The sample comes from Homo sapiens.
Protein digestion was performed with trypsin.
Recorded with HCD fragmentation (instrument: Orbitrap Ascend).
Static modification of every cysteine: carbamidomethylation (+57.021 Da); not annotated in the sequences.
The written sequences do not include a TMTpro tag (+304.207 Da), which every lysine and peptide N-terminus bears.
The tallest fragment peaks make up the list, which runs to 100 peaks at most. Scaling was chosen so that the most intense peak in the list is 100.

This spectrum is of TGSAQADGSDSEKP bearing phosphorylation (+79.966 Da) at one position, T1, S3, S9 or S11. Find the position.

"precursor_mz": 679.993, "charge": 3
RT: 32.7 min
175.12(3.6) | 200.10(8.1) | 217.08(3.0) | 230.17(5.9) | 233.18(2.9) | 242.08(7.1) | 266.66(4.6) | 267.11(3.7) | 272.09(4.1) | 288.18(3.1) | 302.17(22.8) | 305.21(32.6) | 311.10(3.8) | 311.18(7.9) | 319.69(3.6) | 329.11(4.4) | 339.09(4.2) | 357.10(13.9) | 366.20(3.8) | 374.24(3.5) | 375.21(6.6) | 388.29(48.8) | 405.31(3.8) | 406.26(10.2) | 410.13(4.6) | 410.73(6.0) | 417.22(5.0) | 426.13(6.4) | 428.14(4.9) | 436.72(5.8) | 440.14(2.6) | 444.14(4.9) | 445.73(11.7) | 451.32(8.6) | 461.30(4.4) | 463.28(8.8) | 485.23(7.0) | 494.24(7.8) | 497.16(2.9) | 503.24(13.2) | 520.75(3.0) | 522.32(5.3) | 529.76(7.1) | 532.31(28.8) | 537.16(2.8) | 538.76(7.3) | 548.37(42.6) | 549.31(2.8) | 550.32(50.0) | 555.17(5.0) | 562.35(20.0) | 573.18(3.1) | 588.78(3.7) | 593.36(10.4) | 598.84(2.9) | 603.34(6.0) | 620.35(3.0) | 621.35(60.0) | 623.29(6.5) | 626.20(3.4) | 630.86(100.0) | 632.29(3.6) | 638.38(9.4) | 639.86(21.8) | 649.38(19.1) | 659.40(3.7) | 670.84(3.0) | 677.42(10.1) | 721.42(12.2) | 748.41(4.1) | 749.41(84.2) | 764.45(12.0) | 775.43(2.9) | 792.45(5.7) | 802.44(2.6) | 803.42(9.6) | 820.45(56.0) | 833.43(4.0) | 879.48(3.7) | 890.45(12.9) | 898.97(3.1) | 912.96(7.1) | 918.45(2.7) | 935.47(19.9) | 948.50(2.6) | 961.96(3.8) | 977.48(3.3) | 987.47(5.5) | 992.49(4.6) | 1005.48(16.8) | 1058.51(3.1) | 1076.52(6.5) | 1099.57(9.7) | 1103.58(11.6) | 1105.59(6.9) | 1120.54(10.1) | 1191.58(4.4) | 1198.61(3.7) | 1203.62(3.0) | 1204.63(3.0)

On the basis of y4 at 764.45 and y5 at 879.48, the site that fits is S9, not S11. Agreement with b4 at 621.35, b5 at 749.41 and b6 at 820.45 is found for S9 but not for S3. Judged by b4 at 621.35, b5 at 749.41 and b6 at 820.45, the fit is to S9 and not to T1. The peptide is TGSAQADGS[Phospho]DSEKP, with the modification on S9.

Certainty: 99%
Marked peaks: 200.10: internal-AQ, 217.08: internal-SE, 305.21: tag ion, 406.26: b1, 463.28: b2, 522.32: a3, 532.31: b3-H2O, 548.37: y2, 550.32: b3, 562.35: internal-EK, 593.36: a4, 603.34: b4-H2O, 621.35: b4, 649.38: internal-SEK, 659.40: y3-H2O, 677.42: y3, 721.42: a5, 749.41: b5, 764.45: y4, 792.45: a6, 802.44: b6-H2O, 803.42: b6-NH3, 820.45: b6, 879.48: y5, 912.96: b13-H3PO4 2+, 918.45: b7-NH3, 935.47: b7, 948.50: y6-H3PO4, 961.96: b13 2+, 992.49: b8, 1120.54: y8-H3PO4, 1191.58: y9-H3PO4